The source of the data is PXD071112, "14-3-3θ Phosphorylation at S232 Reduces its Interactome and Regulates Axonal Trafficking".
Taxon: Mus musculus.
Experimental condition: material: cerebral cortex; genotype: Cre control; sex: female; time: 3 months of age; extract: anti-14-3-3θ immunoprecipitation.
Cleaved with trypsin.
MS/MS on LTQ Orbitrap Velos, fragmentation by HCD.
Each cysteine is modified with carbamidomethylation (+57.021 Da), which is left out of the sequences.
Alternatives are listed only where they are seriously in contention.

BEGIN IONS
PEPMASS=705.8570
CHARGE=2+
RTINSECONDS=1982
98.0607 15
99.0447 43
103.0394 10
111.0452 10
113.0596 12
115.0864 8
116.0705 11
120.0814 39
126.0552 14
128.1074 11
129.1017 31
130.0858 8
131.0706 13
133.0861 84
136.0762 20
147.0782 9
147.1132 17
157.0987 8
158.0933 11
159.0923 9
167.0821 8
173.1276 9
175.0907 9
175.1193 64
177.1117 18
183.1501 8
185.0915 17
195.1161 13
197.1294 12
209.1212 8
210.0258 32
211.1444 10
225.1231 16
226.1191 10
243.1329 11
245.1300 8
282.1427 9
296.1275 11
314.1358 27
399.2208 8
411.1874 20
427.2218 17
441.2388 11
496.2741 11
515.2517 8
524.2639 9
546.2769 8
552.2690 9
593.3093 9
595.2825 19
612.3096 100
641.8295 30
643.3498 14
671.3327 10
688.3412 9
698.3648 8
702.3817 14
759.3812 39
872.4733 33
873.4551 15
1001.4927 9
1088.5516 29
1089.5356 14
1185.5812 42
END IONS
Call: GAPPSELFPGPGER [99%]
Precursor error: +3.9 ppm
Intensity explained: 44%
Bond coverage: 9 of 13
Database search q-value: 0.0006
Protein match: SRC kinase signaling inhibitor 1 (Srcin1, Q9QWI6)
Taxon: Mus musculus
Measured neutral mass: 1409.699 Da
Stretches of unproven order: G1-A2, G10-E13
Fragment ions: 612.3096 y6, 175.1193 y1, 1185.5812 y11, 120.0814 imm F, 759.3812 y7, 872.4733 y8, 641.8295 y12^2+, 1088.5516 y10, 314.1358 internal PSE, 411.1874 internal PPSE, 595.2825 y6-NH3, 427.2218 internal PSEL, 1089.5356 b12-H2O, 158.0933 y1-NH3, 226.1191 b3, 593.3093 y11^2+, 1001.4927 y9, 515.2517 y5